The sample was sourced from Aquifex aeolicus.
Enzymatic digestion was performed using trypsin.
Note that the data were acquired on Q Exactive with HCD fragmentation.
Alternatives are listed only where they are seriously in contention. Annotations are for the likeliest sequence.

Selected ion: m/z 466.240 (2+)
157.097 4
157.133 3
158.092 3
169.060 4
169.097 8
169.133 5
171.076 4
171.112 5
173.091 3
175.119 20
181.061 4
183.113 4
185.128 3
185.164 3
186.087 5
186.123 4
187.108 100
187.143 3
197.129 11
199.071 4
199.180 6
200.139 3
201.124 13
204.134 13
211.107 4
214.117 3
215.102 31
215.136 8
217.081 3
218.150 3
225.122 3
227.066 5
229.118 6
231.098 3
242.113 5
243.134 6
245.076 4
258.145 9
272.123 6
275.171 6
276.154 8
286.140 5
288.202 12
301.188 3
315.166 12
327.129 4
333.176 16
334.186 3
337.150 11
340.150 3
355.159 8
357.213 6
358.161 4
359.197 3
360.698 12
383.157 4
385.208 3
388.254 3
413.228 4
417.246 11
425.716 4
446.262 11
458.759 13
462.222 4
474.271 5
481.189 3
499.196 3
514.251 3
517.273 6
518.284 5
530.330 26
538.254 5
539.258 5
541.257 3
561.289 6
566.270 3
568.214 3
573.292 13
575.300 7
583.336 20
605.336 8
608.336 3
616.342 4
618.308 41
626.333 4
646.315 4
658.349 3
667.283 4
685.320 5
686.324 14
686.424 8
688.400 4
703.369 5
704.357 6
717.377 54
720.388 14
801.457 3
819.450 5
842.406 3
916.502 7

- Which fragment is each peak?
  204.134 is y2 +GK | 333.176 is y3 +E | 446.262 is y4 +I | 561.289 is y5 +D | 618.308 is y6 +G | 717.377 is y7 +V | 215.102 is b2 +DV | 186.123 is y2-18 | 315.166 is y3-18 | 187.108 is a2 | 272.123 is int VGD | 286.140 is int GDI | 340.150 is int DIE-18 | 358.161 is int DIE | 385.208 is int VGDI

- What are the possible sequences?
  DVVGDIEGK
Probability correct: 0.99

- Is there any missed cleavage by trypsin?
  No missed sites.

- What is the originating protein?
  Ribose-phosphate pyrophosphokinase (prs, O67556), residues 205 to 213.